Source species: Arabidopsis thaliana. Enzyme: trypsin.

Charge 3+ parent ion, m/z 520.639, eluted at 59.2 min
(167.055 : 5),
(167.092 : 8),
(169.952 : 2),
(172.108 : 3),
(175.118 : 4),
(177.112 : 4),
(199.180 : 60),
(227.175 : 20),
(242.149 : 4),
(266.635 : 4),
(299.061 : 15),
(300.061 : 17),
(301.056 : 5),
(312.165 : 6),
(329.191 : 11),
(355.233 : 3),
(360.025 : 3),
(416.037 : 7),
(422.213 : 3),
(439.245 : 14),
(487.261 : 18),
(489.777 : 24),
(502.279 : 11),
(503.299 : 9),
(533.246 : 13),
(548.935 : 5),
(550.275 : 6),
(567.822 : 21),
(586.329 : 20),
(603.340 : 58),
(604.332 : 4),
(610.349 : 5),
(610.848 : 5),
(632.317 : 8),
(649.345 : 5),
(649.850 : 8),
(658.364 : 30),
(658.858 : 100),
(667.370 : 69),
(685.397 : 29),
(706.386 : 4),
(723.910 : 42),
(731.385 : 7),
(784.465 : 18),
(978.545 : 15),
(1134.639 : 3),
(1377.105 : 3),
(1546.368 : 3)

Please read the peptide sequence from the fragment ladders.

Since the precursor at m/z 520.639 has charge 3+, its neutral mass is 1558.895 Da.

y-ion series, C-terminus onward, starting at 19.018 (water plus a proton):
y1 175.118: +156.100 = R
y3 329.191: +154.073 = perhaps G + P (order unknown)
y5 487.261: +158.070 = perhaps A + S, or G + T (order unknown)
y6 586.329: +99.068 = V
y7 685.397: +99.068 = V
y8 784.465: +99.068 = V
y9 978.545: +194.080 = H(+57.02)
y? 1134.639: +156.094 = perhaps R, or G + V (order unknown)
From the end of the y ladder to the whole peptide (MH+): 425.26 = an unread stretch

b-ion ladder, read starting at the N-terminus, from a single proton (1.007):
b2 227.175: +226.168 = a gap consistent with L/I + L/I
b3 355.233: +128.058 = Q

Given the precursor mass, the b ion at 355.233 and the y ion at 1134.639 break bonds that are 71.04 apart: A

Reading, N- to C-terminus: (226.168 Da)QA(156.094 Da)H[Carbamidomethyl]VVV(158.070 Da)(154.073 Da)R (unresolved stretches are given as masses).

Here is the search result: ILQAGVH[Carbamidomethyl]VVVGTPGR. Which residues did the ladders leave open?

226.168 = IL (calculated 226.168)
156.094 = GV (calculated 156.090)
158.070 = GT (calculated 158.069)
154.073 = PG (calculated 154.074)
Whole peptide: calculated 1558.894 Da, measured 1558.895.

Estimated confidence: 90%
Explained peaks: y1 = 175.118, a2 = 199.180, b2 = 227.175, LQ internal = 242.149, y3-NH3 = 312.165, y3 = 329.191, b3 = 355.233, AGVH[Carbamidomethyl] internal = 422.213, y5 = 487.261, y9^2 = 489.777, y11^2 = 567.822, y6 = 586.329, y12^2 = 603.340, y13-H2O^2 = 658.364, y13-NH3^2 = 658.858, y13^2 = 667.370, y7 = 685.397, y14^2 = 723.910, y8 = 784.465, y9 = 978.545, y11 = 1134.639